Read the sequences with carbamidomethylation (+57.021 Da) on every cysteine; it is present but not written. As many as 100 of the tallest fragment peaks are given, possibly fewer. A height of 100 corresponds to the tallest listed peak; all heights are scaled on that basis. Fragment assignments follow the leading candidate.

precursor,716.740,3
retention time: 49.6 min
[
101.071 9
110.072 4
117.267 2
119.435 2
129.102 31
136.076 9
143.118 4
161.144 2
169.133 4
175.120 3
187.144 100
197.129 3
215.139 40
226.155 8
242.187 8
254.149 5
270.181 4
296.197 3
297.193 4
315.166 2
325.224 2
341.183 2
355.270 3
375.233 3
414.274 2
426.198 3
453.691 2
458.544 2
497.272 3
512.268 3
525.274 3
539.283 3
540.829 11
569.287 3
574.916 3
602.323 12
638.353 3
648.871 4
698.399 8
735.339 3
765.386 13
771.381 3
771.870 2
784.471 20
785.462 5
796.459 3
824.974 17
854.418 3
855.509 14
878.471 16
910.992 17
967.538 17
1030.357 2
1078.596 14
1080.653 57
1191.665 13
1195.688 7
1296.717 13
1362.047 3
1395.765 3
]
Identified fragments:
175.12,y1
187.14,a2
197.13,b2-H2O
215.14,b2
226.16,PK internal
254.15,GPV internal
296.20,PVV internal
297.19,PKA internal
341.18,DPK internal
375.23,y3
512.27,PVVTD internal
539.28,b6-H2O
540.83,y10^2
638.35,b13-H2O^2
648.87,y12^2
698.40,y13^2
784.47,y7
796.46,y15^2
824.97,y16^2
855.51,y8
878.47,b18-H2O^2
910.99,y18^2
967.54,y19^2
1080.65,y10
1195.69,y11
1296.72,y12
Suggested sequence: TLLGDGPVVTDPKAPNVVVTR - high, 99%
Modified residues: none
Chemical formula: C95H162N26O30
Share of listed intensity explained: 68%
Organism: Homo sapiens

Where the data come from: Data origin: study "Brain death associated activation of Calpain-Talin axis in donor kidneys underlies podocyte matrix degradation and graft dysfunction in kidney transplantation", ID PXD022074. Source species: Homo sapiens. Recorded for this sample: run type: fraction series; material: kidney cortex biopsy, pooled; fraction: gel slice 19. The proteins underwent trypsin digestion. The instrument used was Q Exactive HF.